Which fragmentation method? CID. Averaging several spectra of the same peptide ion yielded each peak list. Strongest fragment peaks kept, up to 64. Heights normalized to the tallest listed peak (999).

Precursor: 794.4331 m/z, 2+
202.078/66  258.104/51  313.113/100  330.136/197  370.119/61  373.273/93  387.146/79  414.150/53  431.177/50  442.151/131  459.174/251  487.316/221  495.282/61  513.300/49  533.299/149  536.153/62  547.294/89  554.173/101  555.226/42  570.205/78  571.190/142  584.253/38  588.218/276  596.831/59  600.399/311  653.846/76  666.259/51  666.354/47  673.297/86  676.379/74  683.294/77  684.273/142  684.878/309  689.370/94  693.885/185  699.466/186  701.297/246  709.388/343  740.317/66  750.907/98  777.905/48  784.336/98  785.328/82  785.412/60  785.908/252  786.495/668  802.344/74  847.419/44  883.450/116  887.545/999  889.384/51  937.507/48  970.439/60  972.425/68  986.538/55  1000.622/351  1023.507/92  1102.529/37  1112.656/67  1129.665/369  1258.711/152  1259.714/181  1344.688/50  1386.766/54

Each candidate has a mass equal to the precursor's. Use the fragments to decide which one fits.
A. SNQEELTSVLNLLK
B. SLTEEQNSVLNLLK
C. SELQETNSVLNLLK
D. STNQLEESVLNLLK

The answer is SNQEELTSVLNLLK, option A. A count of matched b and y ions gives 19 for A, 8 for B, 9 for C and 10 for D.

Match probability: 99%
Peak identities: 202.08 b2, 258.10 QE internal, 313.11 b3-NH3, 330.14 b3, 373.27 y3, 387.15 QEE internal, 431.18 a4, 442.15 b4-NH3, 459.17 b4, 487.32 y4, 570.21 b5-H2O, 571.19 b5-NH3, 588.22 b5, 600.40 y5, 673.30 a6, 683.29 b6-H2O, 684.27 b6-NH3, 684.88 y12-H2O++, 693.89 y12++, 699.47 y6, 701.30 b6, 750.91 y13++, 784.34 b7-H2O, 785.33 b7-NH3, 785.41 parent-H2O++, 785.91 parent-NH3++, 786.50 y7, 802.34 b7, 887.55 y8, 889.38 b8, 970.44 b9-H2O, 1000.62 y9, 1129.67 y10, 1258.71 y11, 1259.71 y11 isotope, 1386.77 y12